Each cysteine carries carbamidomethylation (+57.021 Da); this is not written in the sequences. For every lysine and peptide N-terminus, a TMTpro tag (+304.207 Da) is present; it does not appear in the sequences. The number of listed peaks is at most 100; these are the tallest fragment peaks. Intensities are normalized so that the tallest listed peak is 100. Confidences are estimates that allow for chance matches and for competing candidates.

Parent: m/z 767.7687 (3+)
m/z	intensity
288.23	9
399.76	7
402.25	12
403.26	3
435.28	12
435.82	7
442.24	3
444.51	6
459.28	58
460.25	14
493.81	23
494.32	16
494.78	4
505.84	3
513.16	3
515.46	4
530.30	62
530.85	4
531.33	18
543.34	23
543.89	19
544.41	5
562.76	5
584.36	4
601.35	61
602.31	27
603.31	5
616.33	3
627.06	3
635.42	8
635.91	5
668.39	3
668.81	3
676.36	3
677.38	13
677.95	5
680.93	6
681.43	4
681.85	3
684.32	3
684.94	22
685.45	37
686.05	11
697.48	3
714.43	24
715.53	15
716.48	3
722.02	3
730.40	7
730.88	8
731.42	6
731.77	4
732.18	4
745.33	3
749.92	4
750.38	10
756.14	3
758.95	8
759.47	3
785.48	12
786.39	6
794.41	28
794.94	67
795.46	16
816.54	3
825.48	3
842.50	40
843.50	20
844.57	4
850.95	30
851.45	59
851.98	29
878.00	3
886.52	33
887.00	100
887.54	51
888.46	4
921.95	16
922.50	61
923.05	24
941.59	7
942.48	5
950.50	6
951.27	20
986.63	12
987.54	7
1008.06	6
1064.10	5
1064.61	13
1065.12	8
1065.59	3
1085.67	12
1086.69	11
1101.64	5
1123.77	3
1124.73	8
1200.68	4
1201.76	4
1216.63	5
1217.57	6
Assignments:
y(2) 288.23
y(3) or b(1) 402.25
y(4)-NH3 442.24
y(4) 459.28
y(4) M+1 460.25
b(7)++ 493.81
b(2) 515.46
y(5) 530.30
y(6) 601.35
b(10)++ 680.93
y(7) 714.43
b(11)++ 730.40
b(12)++ 758.95
y(8) 785.48
y(8) M+1 786.39
b(13)++ 794.94
b(5) 816.54
y(9)-NH3 825.48
y(9) 842.50
y(9) M+1 843.50
b(14)++ 851.45
b(15)++ 887.00
b(6) 887.54
b(6) M+1 888.46
b(16)++ 922.50
b(7) 986.63
b(7) M+1 987.54
b(19)++ 1064.10
b(8) 1085.67
y(11) 1101.64
b(9) 1200.68
y(12) 1216.63
Shortlist:
#1 PISITAVVDCVGALAAGNLR: 99%
Chemical formula: C94[13C]7H174N26[15N]2O30S; Source protein: Uncharacterized protein (KY5_6404c, A0A291QIL1); Organism: Streptomyces formicae; Order not shown by the fragments: P1-I2, S3-T5, G17-N18

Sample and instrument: Sample source (organism): Streptomyces formicae. Protease for the digest: trypsin. Setup: Orbitrap Eclipse, CID. Low-resolution MS/MS; allow 0.5 m/z on fragment masses.